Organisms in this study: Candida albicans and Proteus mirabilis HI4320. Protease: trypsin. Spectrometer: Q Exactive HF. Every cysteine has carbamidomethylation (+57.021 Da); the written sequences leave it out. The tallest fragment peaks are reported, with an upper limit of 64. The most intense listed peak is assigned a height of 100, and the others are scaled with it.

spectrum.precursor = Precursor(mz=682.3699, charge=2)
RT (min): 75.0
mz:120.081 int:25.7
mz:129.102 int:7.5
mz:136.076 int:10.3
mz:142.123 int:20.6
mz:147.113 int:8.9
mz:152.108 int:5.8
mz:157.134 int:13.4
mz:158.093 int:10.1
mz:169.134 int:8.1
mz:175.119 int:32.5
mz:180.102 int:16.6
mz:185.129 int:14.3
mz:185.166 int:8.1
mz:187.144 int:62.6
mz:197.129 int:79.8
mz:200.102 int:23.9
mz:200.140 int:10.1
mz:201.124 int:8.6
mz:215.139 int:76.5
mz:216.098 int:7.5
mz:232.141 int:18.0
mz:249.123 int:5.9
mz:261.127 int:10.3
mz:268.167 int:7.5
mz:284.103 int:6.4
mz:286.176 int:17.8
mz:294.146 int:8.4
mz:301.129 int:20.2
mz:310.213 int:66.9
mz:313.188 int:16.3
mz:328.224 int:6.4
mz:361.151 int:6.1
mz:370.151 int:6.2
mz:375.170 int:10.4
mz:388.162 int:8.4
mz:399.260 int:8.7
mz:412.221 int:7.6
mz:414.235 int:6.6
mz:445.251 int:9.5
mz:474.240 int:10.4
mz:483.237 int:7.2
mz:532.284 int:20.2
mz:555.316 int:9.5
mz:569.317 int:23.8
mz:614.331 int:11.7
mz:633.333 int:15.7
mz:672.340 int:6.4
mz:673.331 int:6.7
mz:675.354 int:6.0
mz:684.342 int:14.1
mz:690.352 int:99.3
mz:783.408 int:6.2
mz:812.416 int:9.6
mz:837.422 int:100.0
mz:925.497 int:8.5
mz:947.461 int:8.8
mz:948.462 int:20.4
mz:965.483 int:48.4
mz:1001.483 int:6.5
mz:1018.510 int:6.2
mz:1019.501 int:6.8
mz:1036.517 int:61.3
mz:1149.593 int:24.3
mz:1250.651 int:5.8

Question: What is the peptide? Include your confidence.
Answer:
1. ITLAQFGTSNVGR (99%)

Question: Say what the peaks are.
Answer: 837.422 -> y8 | 690.352 -> y7 | 197.129 -> b2-H2O | 215.139 -> b2 | 310.213 -> b3-H2O | 187.144 -> a2 | 1036.517 -> y10 | 965.483 -> y9 | 175.119 -> y1 | 120.081 -> immonium F | 1149.593 -> y11 | 200.102 -> int AQ | 948.462 -> y9-NH3 | 532.284 -> y5 | 232.141 -> y2 | 286.176 -> int TLA | 313.188 -> int LAQ | 633.333 -> y6 | 185.129 -> int LA | 157.134 -> int LA-CO | 474.240 -> y9-H2O²⁺ | 158.093 -> y1-NH3 | 445.251 -> y4 | 947.461 -> y9-H2O | 399.260 -> b4 | 268.167 -> int TLA-H2O | 673.331 -> y7-NH3 | 414.235 -> int TLAQ | 672.340 -> y7-H2O | 328.224 -> b3 | 1018.510 -> y10-H2O | 1250.651 -> y12

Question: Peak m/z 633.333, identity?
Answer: That's y6 at m/z 633.333, in other words the last 6 residues (TSNVGR), charge 1+.

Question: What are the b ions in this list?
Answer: b2, b3 and b4.